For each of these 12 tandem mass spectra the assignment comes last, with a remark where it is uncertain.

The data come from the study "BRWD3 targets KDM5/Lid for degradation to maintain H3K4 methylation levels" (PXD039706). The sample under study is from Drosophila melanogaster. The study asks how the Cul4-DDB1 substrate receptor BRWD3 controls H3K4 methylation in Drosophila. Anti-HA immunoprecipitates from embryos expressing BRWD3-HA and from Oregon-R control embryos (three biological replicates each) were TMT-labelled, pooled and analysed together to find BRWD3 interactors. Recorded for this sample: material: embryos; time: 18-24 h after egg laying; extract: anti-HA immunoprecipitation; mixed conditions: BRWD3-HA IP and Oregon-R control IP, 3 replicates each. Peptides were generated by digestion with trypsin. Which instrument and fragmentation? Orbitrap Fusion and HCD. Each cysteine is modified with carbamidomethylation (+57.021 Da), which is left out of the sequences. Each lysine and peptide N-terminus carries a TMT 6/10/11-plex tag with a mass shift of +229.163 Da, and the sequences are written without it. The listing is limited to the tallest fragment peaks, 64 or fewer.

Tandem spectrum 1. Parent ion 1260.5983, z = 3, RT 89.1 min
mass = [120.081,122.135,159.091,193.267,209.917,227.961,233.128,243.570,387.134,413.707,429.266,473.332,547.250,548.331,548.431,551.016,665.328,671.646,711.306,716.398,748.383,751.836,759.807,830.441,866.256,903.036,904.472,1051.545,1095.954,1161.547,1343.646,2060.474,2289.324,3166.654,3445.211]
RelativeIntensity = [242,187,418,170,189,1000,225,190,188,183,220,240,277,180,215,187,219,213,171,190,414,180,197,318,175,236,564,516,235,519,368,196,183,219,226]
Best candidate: QQFDGVFYEWVPYTNAPNPCELNCM(ox)PK isolated at M+1
How sure: 50%
Next best: none close
What each peak is: 120.081 [imm. F] | 159.091 [imm. W] | 387.134 [internal-PCE] | 473.332 [y2+] | 547.250 [internal-PYTNA] | 716.398 [y4-CH4SO+] | 748.383 [b4+] | 830.441 [y5-CH4SO+] | 904.472 [b6+] | 1051.545 [b7+] | 1343.646 [b9+]

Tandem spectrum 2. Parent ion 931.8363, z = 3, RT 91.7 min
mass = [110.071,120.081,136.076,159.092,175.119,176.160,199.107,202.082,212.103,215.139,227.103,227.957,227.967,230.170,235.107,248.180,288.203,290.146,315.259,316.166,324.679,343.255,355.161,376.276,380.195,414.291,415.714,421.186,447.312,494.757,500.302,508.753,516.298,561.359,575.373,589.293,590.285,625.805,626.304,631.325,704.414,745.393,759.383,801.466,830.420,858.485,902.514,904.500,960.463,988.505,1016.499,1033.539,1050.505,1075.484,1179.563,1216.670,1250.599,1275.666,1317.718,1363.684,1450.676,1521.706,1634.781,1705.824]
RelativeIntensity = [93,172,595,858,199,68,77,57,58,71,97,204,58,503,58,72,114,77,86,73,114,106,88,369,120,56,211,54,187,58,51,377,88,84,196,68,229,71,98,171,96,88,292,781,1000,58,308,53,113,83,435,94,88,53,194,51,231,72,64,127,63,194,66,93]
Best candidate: SAQDQAWYALLTSNLTPEQAK
How sure: 99%
Next best: none close
Bond coverage: 16 of 20
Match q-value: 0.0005
What each peak is: 136.076 [imm. Y] | 159.092 [imm. W] | 199.107 [internal-TP] | 202.082 [internal-SN] | 215.139 [internal-LT] | 227.103 [internal-PE] | 230.170 [whole tag] | 235.107 [internal-YA] | 355.161 [internal-PEQ] | 376.276 [y1+] | 421.186 [internal-AWY] | 447.312 [y2+] | 516.298 [b3+] | 575.373 [y3+] | 631.325 [b4+] | 704.414 [y4+] | 759.383 [b5+] | 801.466 [y5+] | 830.420 [b6+] | 902.514 [y6+] | 988.505 [a7+] | 1016.499 [b7+] | 1179.563 [b8+] | 1216.670 [y9+] | 1250.599 [b9+] | 1317.718 [y10+] | 1363.684 [b10+]

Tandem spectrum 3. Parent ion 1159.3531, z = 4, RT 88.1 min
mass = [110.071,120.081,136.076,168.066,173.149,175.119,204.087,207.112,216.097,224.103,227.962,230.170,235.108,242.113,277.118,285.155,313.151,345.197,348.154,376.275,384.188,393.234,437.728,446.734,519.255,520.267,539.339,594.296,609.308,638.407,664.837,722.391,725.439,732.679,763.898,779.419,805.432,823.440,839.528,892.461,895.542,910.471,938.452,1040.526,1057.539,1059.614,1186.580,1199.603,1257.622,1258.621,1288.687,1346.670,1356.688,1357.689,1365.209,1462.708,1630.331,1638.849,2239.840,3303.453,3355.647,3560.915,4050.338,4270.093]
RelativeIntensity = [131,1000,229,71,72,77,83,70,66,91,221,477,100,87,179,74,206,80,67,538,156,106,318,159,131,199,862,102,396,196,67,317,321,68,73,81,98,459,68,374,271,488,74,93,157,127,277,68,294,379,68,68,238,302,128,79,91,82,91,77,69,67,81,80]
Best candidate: YTDLTSFEAVPSGAAYPTKDEDGNLLETEYGLSVYK isolated at M+3
How sure: 90%
Next best: none close
Bond coverage: 16 of 35
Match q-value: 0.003
What each peak is: 120.081 [imm. F] | 136.076 [imm. Y] | 207.112 [internal-SF-CO] | 216.097 [internal-SGA] | 224.103 [internal-PSG-H2O] | 230.170 [whole tag] | 235.108 [internal-SF] | 242.113 [internal-PSG] | 277.118 [internal-FE] | 285.155 [internal-GNL] | 313.151 [internal-PSGA] | 348.154 [internal-FEA] | 376.275 [y1+] | 384.188 [internal-PSGAA] | 393.234 [b1+] | 539.339 [y2+] | 609.308 [b3+] | 638.407 [y3+] | 722.391 [b4+] | 725.439 [y4+] | 805.432 [b5-H2O+] | 823.440 [b5+] | 892.461 [b6-H2O+] | 895.542 [y6+] | 910.471 [b6+] | 1057.539 [b7+] | 1186.580 [b8+] | 1257.622 [b9+] | 1258.621 [b9+ M+1] | 1288.687 [y9+] | 1356.688 [b10+] | 1357.689 [b10+ M+1] | 1365.209 [y20++]

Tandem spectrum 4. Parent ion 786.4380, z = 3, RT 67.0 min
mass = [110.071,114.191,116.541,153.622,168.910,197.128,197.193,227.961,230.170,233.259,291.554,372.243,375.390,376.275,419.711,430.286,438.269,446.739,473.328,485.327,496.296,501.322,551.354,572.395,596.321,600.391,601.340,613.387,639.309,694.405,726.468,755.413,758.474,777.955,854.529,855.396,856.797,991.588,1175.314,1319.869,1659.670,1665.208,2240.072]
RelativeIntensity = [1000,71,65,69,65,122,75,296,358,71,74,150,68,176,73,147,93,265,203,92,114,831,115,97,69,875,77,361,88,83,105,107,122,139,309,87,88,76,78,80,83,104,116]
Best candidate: AAIQLQHLPANVEQHPVVY isolated at M+1
How sure: 70%
Next best: none close
What each peak is: 110.071 [imm. H] | 230.170 [whole tag] | 372.243 [b2+] | 485.327 [b3+] | 496.296 [b7++] | 613.387 [b4+] | 639.309 [internal-PANVEQ] | 726.468 [b5+] | 854.529 [b6+] | 991.588 [b7+]

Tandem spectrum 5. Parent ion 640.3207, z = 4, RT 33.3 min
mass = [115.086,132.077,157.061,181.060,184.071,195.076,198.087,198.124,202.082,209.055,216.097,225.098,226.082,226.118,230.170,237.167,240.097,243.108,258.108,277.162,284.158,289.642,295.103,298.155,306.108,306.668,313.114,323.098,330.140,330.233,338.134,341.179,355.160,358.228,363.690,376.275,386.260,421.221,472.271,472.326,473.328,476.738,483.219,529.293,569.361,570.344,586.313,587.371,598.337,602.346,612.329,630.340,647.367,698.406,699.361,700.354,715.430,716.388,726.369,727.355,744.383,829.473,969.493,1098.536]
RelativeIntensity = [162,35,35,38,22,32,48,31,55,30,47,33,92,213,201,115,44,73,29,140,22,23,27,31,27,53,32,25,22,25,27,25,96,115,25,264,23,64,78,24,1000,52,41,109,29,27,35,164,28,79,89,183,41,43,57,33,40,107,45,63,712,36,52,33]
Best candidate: QNGTNPQEQSNSSQNQNPK
How sure: 99%
Next best: none close
Bond coverage: 12 of 18
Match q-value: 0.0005
What each peak is: 184.071 [internal-SN-H2O] | 198.087 [internal-TN-H2O] | 198.124 [internal-PQ-CO] | 202.082 [internal-SN] | 216.097 [internal-TN] | 226.118 [internal-PQ] | 230.170 [whole tag] | 237.167 [y2++] | 240.097 [internal-QE-H2O] | 243.108 [internal-QN] | 258.108 [internal-QE] | 330.140 [internal-QSN] | 330.233 [a1+] | 355.160 [internal-PQE] | 358.228 [b1+] | 376.275 [y1+] | 472.271 [b2+] | 473.328 [y2+] | 483.219 [internal-PQEQ] | 529.293 [b3+] | 569.361 [y3-H2O+] | 570.344 [y3-NH3+] | 587.371 [y3+] | 602.346 [a4+] | 612.329 [b4-H2O+] | 630.340 [b4+] | 698.406 [y4-NH3+] | 715.430 [y4+] | 716.388 [a5+] | 726.369 [b5-H2O+] | 727.355 [b5-NH3+] | 744.383 [b5+] | 829.473 [y5+] | 969.493 [b7+] | 1098.536 [b8+]

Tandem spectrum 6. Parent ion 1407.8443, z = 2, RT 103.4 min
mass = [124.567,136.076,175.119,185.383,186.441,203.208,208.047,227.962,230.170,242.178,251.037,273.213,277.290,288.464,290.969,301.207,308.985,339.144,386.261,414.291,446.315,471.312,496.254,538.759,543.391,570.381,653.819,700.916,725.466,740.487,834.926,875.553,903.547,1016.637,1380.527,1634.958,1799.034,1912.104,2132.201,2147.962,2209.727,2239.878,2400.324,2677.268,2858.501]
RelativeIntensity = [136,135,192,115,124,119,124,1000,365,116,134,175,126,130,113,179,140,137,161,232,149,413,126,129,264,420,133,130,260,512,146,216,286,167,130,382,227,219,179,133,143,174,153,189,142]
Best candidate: AIGVLGYIYPTPIQASTIPVALLGR isolated at M+2
How sure: 50%
Next best: AIGVLGYIYPTPIQ(deam)ASTIPVALLGR isolated at M+1 (40%)
A deamidated peptide is hard to tell from a heavier isotope of the unmodified one.
What each peak is, assuming the first: 136.076 [imm. Y] | 175.119 [y1+] | 230.170 [whole tag] | 273.213 [a1+] | 301.207 [b1+] | 414.291 [b2+] | 471.312 [b3+] | 570.381 [b4+] | 725.466 [y7+] | 740.487 [b6+] | 875.553 [a7+] | 903.547 [b7+] | 1016.637 [b8+]

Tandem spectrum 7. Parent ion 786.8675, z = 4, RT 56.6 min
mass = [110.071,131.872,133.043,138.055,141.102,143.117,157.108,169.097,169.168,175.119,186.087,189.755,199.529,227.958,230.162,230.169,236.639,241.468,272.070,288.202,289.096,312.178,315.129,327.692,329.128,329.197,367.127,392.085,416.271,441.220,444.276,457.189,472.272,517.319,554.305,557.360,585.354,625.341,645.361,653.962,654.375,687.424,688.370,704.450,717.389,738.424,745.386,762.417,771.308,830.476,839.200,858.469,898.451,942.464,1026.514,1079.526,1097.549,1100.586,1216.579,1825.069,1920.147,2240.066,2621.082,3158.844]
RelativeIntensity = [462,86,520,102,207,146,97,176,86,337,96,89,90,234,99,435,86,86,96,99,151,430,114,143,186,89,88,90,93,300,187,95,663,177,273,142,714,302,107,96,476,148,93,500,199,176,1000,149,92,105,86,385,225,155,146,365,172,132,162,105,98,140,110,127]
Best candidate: NQLCIPACQGEQCGSNAQCLAIEHR isolated at M+1
How sure: 98%
Next best: none close
Bond coverage: 13 of 24
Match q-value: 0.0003
What each peak is: 110.071 [imm. H] | 133.043 [imm. C(cam)] | 141.102 [internal-PA-CO] | 157.108 [y1-H2O+] | 169.097 [internal-PA] | 175.119 [y1+] | 186.087 [internal-QG] | 230.169 [whole tag] | 289.096 [internal-CQ] | 312.178 [y2+] | 315.129 [internal-QGE] | 329.128 [internal-PAC] | 441.220 [y3+] | 444.276 [a2+] | 457.189 [internal-PACQ] | 472.272 [b2+] | 554.305 [y4+] | 557.360 [a3+] | 585.354 [b3+] | 625.341 [y5+] | 717.389 [a4+] | 738.424 [y6+] | 745.386 [b4+] | 830.476 [a5+] | 858.469 [b5+] | 898.451 [y7+] | 1026.514 [y8+] | 1097.549 [y9+]

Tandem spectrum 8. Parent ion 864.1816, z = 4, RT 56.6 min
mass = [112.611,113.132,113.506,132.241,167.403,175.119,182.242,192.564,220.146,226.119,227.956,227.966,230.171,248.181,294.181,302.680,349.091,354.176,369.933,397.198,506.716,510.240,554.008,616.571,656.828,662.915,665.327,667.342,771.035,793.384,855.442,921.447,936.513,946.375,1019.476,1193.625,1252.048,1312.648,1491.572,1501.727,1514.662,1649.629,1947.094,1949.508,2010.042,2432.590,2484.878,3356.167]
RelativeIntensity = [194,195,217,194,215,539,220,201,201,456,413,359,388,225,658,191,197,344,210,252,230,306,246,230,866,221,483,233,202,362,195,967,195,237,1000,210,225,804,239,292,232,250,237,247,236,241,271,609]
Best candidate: CFGAQQPQQTPPVASSQVPPVPAASSSSAADR isolated at M+1
How sure: 55%
Next best: none close
What each peak is: 175.119 [y1+] | 230.171 [whole tag] | 294.181 [internal-PPV] | 354.176 [internal-QQP] | 510.240 [y11++] | 656.828 [y14++] | 665.327 [b4+] | 793.384 [b5+] | 921.447 [b6+] | 1019.476 [y11+] | 1312.648 [y14+]

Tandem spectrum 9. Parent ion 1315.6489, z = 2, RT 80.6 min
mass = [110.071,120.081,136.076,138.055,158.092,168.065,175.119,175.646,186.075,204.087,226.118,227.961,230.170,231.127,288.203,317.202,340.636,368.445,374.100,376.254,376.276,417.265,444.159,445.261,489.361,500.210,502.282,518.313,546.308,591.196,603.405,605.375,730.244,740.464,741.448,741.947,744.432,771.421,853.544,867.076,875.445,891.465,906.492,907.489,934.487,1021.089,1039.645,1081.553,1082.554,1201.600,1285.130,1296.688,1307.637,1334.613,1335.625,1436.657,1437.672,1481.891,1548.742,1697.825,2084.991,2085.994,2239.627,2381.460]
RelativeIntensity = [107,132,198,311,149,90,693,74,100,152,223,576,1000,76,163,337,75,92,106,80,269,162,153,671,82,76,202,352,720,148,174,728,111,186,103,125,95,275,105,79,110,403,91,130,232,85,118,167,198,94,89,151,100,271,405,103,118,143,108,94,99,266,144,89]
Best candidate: SQTPQYFLTPCADNGDFAVLR isolated at M+1
How sure: 99%
Next best: none close
Bond coverage: 11 of 20
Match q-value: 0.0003
What each peak is: 120.081 [imm. F] | 136.076 [imm. Y] | 158.092 [y1-NH3+] | 175.119 [y1+] | 226.118 [internal-PQ] | 230.170 [whole tag] | 288.203 [y2+] | 317.202 [b1+] | 417.265 [a2+] | 445.261 [b2+] | 518.313 [a3+] | 546.308 [b3+] | 605.375 [y5+] | 771.421 [b5+] | 891.465 [y8+] | 906.492 [a6+] | 907.489 [a6+ M+1] | 934.487 [b6+] | 1081.553 [b7+] | 1082.554 [b7+ M+1] | 1334.613 [y12+] | 1335.625 [y12+ M+1] | 1548.742 [y14+]

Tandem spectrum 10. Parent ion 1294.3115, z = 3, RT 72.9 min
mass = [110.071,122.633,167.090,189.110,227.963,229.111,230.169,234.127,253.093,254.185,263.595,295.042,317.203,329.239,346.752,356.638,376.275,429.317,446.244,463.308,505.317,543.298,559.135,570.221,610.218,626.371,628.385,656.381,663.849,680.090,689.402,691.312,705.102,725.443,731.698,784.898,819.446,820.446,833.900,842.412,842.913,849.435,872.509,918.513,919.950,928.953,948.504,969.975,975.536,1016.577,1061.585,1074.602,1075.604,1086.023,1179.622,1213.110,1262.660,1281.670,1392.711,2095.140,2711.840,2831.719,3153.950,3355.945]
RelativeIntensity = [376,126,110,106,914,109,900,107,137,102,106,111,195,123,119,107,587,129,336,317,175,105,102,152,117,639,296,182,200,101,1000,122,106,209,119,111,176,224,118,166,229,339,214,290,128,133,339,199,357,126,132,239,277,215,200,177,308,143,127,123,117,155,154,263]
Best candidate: SEPIYVGVHDNQDTATVDGLEQGYIVCPSEK isolated at M+2
How sure: 98%
Next best: none close
Bond coverage: 19 of 30
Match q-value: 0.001
What each peak is: 110.071 [imm. H] | 230.169 [whole tag] | 253.093 [internal-HD] | 317.203 [b1+] | 376.275 [y1+] | 446.244 [b2+] | 505.317 [y2+] | 543.298 [b3+] | 628.385 [a4+] | 656.381 [b4+] | 663.849 [b10++] | 689.402 [y4+] | 784.898 [b12++] | 819.446 [b5+] | 820.446 [b5+ M+1] | 833.900 [b13-NH3++] | 842.412 [b13++] | 842.913 [b13++ M+1] | 849.435 [y5+] | 918.513 [b6+] | 919.950 [b15-NH3++] | 948.504 [y6+] | 969.975 [b16-H2O++] | 975.536 [b7+] | 1061.585 [y7+] | 1074.602 [b8+] | 1075.604 [b8+ M+1] | 1086.023 [b18++] | 1281.670 [y9+] | 1392.711 [y10-NH3+]

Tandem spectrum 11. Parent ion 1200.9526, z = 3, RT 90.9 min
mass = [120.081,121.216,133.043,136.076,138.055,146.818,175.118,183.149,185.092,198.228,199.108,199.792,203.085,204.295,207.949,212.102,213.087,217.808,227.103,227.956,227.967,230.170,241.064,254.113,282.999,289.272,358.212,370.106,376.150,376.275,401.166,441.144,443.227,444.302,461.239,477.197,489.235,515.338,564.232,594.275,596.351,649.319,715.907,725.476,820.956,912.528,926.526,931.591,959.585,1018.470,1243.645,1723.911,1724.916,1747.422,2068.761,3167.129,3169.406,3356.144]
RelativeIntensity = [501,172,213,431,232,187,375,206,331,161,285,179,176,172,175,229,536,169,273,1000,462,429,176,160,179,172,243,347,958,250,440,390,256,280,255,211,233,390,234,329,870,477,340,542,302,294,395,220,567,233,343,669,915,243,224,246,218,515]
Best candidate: TIAPLPHPPEFPNPLFSNPDAVPEPTPDYIS isolated at M+2
How sure: 85%
Next best: none close
Bond coverage: 7 of 30
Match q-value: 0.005
What each peak is: 120.081 [imm. F] | 136.076 [imm. Y] | 230.170 [whole tag] | 444.302 [b2+] | 515.338 [b3+] | 594.275 [y5+] | 725.476 [b5+] | 820.956 [b13++] | 931.591 [a7+] | 959.585 [b7+] | 1018.470 [y9+]

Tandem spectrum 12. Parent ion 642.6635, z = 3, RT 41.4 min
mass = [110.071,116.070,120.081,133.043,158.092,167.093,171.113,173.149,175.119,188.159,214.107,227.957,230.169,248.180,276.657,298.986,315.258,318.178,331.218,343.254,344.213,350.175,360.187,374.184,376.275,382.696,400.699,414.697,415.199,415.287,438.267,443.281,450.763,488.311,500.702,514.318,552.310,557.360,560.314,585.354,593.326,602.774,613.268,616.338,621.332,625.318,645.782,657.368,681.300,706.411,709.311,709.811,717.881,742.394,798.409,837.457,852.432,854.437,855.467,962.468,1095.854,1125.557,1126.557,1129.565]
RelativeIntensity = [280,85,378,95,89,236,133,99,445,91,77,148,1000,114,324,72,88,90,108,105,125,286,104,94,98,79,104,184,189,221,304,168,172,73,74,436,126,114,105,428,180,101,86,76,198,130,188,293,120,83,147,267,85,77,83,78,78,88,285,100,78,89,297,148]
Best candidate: AHNM(ox)ELEPTPGNTLR isolated at M+1
How sure: 99%
Next best: none close
Bond coverage: 8 of 14
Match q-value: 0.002
What each peak is: 110.071 [imm. H] | 158.092 [y1-NH3+] | 175.119 [y1+] | 230.169 [whole tag] | 276.657 [b3++] | 350.175 [b4++] | 414.697 [b5++] | 415.199 [b5++ M+1] | 438.267 [b2+] | 552.310 [b3+] | 560.314 [y5+] | 657.368 [y6+] | 837.457 [y8-H2O+] | 855.467 [y8+]